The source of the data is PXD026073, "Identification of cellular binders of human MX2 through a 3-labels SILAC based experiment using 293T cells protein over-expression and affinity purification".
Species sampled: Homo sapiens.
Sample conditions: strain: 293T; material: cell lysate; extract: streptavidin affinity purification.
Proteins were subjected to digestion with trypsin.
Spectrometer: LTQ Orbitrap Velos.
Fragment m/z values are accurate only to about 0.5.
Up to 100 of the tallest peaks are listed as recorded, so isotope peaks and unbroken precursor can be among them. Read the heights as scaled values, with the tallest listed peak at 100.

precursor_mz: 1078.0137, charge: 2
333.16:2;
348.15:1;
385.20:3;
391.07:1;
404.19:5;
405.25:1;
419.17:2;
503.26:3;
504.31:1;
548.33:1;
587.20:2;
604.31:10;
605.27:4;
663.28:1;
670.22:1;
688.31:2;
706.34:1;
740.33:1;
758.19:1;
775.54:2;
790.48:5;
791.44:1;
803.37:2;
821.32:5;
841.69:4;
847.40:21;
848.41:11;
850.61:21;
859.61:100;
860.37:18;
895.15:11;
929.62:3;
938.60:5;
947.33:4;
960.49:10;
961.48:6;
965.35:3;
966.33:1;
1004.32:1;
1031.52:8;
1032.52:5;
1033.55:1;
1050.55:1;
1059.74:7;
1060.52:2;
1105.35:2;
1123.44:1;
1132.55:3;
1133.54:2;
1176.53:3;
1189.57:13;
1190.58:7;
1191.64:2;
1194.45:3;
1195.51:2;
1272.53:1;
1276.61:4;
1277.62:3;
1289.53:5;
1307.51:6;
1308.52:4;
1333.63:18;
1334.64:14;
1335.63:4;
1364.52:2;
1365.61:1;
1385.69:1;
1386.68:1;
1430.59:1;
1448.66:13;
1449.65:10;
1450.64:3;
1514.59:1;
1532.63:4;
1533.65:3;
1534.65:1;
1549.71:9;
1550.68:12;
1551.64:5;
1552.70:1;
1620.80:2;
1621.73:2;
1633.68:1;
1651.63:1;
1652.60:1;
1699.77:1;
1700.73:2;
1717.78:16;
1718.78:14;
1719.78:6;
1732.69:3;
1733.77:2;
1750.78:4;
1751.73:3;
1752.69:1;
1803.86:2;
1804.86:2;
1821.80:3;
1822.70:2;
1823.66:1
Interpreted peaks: 333.16: y2; 404.19: y3; 503.26: y4; 604.31: y5; 790.48: y6; 847.40: y7; 960.49: y8; 1031.52: y9; 1132.55: y10; 1189.57: y11; 1276.61: y12; 1333.63: y13; 1448.66: y14; 1549.71: y15; 1620.80: y16; 1717.78: y17; 859.61: y17 2+; 895.15: y18 2+; 938.60: y19 2+; 821.32: b8; 965.35: b10; 1123.44: b12; 1194.45: b13; 1307.51: b14; 1364.52: b15; 1550.68: b16; 1651.63: b17; 1750.78: b18; 1821.80: b19; 850.61: y17-H2O 2+; 419.17: b4-H2O; 688.31: b7-H2O; 803.37: b8-H2O; 947.33: b10-H2O; 1105.35: b12-H2O; 1176.53: b13-H2O; 1289.53: b14-H2O; 1732.69: b18-H2O; 405.25: y3 isotope; 504.31: y4 isotope; 791.44: y6 isotope; 848.41: y7 isotope; 961.48: y8 isotope; 966.33: b10 isotope; 1032.52: y9 isotope; 1133.54: y10 isotope; 1190.58: y11 isotope; 1195.51: b13 isotope; 1277.62: y12 isotope; 1308.52: b14 isotope; 1334.64: y13 isotope; 1365.61: b15 isotope; 1449.65: y14 isotope; 1551.64: b16 isotope; 1621.73: y16 isotope; 1652.60: b17 isotope; 1718.78: y17 isotope; 1733.77: b18-H2O isotope; 1751.73: b18 isotope; 1822.70: b19 isotope
Interpretation: YDSAPATDGSGTALGWTVAWK picked at isotope +1
How sure: 0.90
Mods: none | Elemental formula: C97H140N24O32 | Theoretical neutral mass: 2153.0065 Da | Neutral mass: 2154.013 Da (M+1 peak) | Order taken from the database: Y1-D2, W20-K21